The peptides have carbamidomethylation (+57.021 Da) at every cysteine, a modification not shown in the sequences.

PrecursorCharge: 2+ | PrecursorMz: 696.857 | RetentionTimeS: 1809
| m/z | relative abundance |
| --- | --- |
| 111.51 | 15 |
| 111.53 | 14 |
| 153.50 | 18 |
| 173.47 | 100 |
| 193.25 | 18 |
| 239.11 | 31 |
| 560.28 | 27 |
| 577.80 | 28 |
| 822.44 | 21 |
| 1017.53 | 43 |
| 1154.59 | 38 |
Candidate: THHNVGGLLADMK (weak, 60%); else something else (weak, 40%)
Fragment assignments:
1017.53  y10
1154.59  y11
239.11  b2
577.80  y11++
560.28  y5-NH3

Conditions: The sample is from Schizosaccharomyces japonicus. Sample details: material: vegetative cells; genotype: Pab2-TurboID fusion; treatment: bait: Pab2-TurboID proximity labeling; extract: streptavidin enrichment of biotinylated proteins. Proteins were subjected to digestion with trypsin. Instrument: Orbitrap Fusion, HCD.